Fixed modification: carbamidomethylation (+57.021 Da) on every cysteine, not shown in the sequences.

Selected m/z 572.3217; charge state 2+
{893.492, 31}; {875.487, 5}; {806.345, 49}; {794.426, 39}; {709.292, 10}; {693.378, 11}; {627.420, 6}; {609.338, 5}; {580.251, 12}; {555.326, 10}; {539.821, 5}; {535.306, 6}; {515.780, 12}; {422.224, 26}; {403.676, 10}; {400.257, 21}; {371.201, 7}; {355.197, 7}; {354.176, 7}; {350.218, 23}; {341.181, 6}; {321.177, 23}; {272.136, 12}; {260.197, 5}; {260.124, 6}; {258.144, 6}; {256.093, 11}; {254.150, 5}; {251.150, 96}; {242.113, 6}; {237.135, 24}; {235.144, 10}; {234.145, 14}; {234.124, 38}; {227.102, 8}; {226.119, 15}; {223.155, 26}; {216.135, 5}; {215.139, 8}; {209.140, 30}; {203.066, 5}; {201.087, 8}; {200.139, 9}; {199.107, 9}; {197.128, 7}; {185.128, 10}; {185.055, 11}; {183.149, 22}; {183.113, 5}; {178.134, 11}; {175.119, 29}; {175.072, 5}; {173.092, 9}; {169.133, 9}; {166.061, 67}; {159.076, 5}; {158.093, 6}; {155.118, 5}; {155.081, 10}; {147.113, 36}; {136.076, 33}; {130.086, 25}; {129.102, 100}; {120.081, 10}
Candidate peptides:
1) IHVTGTITSSK - 0.99
Modified residues: none
Formula: C49H86N14O17
Calculated mass: 1142.6295 Da
Precursor mass error: -0.6 ppm
Matched intensity: 45%
From protein: Transcriptional regulator MntR (TDE_0114, Q73RH4)
Protein positions: 5-15
Protein's organism: Treponema denticola
Neutral mass: 1142.629 Da
Order not fixed by the main ion series: G5-T6
What each peak is: 129.102 y1-H2O, 130.086 y1-NH3, 147.113 y1, 216.135 y2-H2O, 223.155 a2, 234.145 y2, 242.113 internal TGT-H2O, 251.150 b2, 258.144 internal VTG, 260.124 internal TGT, 321.177 y3, 350.218 b3, 422.224 y4, 515.780 y10(2+), 535.306 y5, 609.338 b6, 693.378 y7, 794.426 y8, 875.487 y9-H2O, 893.492 y9

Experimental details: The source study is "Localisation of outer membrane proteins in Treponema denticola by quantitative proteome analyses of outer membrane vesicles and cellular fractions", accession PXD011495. The specimen is from Treponema denticola ATCC 35405. Recorded for this sample: strain: ATCC 35405. The digestion used trypsin. Mass spectrometer: Q Exactive.